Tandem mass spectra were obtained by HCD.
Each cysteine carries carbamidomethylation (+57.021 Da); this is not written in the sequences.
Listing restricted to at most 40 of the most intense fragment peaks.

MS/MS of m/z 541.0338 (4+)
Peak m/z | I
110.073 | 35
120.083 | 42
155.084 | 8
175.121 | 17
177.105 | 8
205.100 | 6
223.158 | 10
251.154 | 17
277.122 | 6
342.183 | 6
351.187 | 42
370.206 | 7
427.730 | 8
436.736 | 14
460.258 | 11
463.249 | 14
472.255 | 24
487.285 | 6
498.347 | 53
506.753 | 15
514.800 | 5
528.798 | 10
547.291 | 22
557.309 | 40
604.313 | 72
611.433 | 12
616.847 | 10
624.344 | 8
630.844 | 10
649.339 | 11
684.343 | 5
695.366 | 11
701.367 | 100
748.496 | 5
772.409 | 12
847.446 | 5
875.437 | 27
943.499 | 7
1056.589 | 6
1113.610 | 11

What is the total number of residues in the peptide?
It has 20 residues.

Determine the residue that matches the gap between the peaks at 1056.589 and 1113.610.
Gap 57.021: glycine (G), residue mass 57.021.

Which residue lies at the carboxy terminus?
Arginine, written R.

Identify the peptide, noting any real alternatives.
HLHVHFTALGFEAPGSGVER [very high, 99%]

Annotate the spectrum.
110.073 (H immonium); 120.083 (F immonium); 155.084 (int. PG); 175.121 (y1); 177.105 (int. GF-28); 205.100 (int. GF); 223.158 (a2); 251.154 (b2); 277.122 (int. FE); 342.183 (y7-18^2+); 351.187 (y7^2+); 370.206 (b3-18); 427.730 (b7-18^2+); 436.736 (b7^2+); 460.258 (y4); 463.249 (b8-18^2+); 472.255 (b8^2+); 487.285 (b4); 528.798 (b9^2+); 547.291 (y5); 557.309 (b10^2+); 604.313 (y6); 624.344 (b5); 630.844 (b11^2+); 684.343 (y7-17); 695.366 (b12^2+); 701.367 (y7); 772.409 (y8); 943.499 (b8); 1056.589 (b9); 1113.610 (b10)

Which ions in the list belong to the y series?
y1, y4, y5, y6, y7 and y8.

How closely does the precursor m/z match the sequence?
Using the theoretical m/z of 541.0289, one obtains an error of +9.1 ppm.

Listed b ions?
b2, b4, b5, b7, b8, b9, b10, b11 and b12.